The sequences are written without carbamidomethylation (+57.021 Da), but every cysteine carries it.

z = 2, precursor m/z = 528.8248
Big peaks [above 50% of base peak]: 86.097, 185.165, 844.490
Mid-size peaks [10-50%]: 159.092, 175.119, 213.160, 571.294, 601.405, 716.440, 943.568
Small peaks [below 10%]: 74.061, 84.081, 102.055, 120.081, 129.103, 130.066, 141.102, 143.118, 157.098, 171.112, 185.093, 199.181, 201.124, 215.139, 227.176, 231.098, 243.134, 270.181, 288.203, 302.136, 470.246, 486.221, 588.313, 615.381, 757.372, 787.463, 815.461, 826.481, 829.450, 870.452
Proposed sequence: IVGADTIIVR - firm
Precursor error: +1.1 ppm
Explained intensity: 74%
Backbone bonds with an ion: 6 of 9
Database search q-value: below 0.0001
Observed mass: 1055.635 Da
Stretches of unproven order: T6-V9
Identified fragments:
mz,ion
175.119,y1
601.405,y5
716.440,y6
787.463,y7
844.490,y8
943.568,y9
213.160,b2
270.181,b3
826.481,y8-H2O
185.165,a2
129.103,internal VG-CO
157.098,internal VG
199.181,internal II-CO
215.139,internal TI
227.176,internal II
74.061,immonium T
86.097,immonium L/I

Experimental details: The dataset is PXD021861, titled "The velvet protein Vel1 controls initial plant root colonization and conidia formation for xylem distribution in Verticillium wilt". Species of origin: Verticillium dahliae JR2. Conditions of this sample: strain: JR2; material: mycelium; medium: potato dextrose medium; time: 72 h growth; extract: GFP-Trap affinity pull-down. Proteolytic enzyme: trypsin. Instrument: Q Exactive HF. Peaks come from MaxQuant's processed lists, in which most multiply charged fragments are given as 1+.